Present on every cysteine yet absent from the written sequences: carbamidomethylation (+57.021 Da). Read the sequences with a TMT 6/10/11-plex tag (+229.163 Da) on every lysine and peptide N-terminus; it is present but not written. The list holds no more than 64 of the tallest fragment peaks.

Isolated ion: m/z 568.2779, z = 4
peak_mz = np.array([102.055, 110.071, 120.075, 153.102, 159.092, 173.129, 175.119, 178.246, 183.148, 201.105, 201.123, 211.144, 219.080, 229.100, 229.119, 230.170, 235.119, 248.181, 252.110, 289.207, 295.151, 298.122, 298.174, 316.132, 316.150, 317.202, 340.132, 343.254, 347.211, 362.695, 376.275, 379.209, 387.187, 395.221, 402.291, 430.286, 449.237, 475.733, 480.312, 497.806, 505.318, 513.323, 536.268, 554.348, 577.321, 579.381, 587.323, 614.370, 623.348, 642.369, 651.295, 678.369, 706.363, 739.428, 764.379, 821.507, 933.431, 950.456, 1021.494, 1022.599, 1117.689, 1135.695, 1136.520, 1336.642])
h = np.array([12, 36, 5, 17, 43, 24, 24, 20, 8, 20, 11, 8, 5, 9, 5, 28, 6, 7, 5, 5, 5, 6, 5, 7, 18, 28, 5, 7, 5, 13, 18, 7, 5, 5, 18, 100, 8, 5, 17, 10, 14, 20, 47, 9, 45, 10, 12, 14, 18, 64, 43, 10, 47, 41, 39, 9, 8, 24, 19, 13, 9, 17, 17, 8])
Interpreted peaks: 430.286 [b2], 642.369 [b4-CH4SO], 536.268 [y4], 706.363 [b4], 577.321 [b3], 159.092 [imm W], 651.295 [y5], 764.379 [y6], 110.071 [imm H], 317.202 [b1], 230.170 [cleaved tag], 175.119 [y1], 173.129 [internal-SL-CO], 950.456 [y7], 201.105 [internal-PM-CO], 513.323 [b3-CH4SO], 1021.494 [b7], 402.291 [a2], 316.150 [internal-SLD], 1136.520 [y9], 102.055 [imm E], 201.123 [internal-SL], 678.369 [a4], 229.100 [internal-PM], 933.431 [y7-NH3], 1336.642 [y11], 449.237 [y3], 316.132 [internal-PMS], 298.122 [internal-PMS-H2O], 289.207 [a1], 229.119 [internal-LD], 387.187 [internal-SLDA], 219.080 [internal-MS], 475.733 [y7^2], 295.151 [y2-NH3]
ID: SIM[Oxidation]EPMSLDAWLDSHHR, 0.99
Modified residues: oxidation on M3; Chemical formula: C95[13C]4H153N26[15N]O30S2; Precursor error: +0.1 ppm; Matched intensity: 71%; Bonds covered: 13 of 16; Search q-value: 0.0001; Residues whose order the peaks leave open: P5-M6, D9-A10

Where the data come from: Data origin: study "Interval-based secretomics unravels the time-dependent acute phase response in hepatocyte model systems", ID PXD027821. The biological material was derived from Homo sapiens. Recorded for this sample: material: secretome (cell culture supernatant). Proteins were proteolysed with trypsin. Instrument of acquisition: Q Exactive.